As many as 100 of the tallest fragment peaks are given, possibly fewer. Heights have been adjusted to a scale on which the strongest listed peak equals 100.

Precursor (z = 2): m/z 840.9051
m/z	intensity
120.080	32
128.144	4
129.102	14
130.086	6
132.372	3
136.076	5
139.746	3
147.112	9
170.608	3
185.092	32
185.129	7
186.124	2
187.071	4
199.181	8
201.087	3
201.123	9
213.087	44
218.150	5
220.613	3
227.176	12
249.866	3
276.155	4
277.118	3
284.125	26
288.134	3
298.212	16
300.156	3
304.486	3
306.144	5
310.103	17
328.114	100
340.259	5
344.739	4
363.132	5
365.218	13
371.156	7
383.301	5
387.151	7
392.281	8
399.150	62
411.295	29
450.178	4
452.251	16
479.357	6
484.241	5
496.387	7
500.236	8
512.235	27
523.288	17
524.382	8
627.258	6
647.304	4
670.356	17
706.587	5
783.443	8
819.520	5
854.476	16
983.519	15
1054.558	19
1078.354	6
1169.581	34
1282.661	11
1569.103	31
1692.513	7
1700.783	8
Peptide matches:
  DPDALDAEALFASFAK, 0.90
Molecular formula: C76H113N17O26; Share of listed intensity explained: 73%; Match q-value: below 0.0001; Species: Schistosoma mansoni; Measured neutral mass: 1679.796 Da; Residues whose order the peaks leave open: D1-P2
What each peak is:
120.080: imm. F
129.102: y1-H2O
130.086: y1-NH3
147.112: y1
185.092: a2
185.129: int AL
187.071: int DA
201.087: int AE
201.123: y2-NH3
213.087: b2
218.150: y2
284.125: int PDA
288.134: int FAS-H2O
300.156: int DAL
306.144: int FAS
310.103: b3-H2O
328.114: b3
365.218: y3
371.156: a4
387.151: int DAEA
399.150: b4
452.251: y4
484.241: a5
512.235: b5
523.288: y5
627.258: b6
670.356: y6
783.443: y7
854.476: y8
983.519: y9
1054.558: y10
1169.581: y11
1282.661: y12

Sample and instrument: Species: Schistosoma mansoni. Experimental condition: material: esophageal fragment; time: adult, 45 days after mouse infection. The proteins were cleaved with trypsin.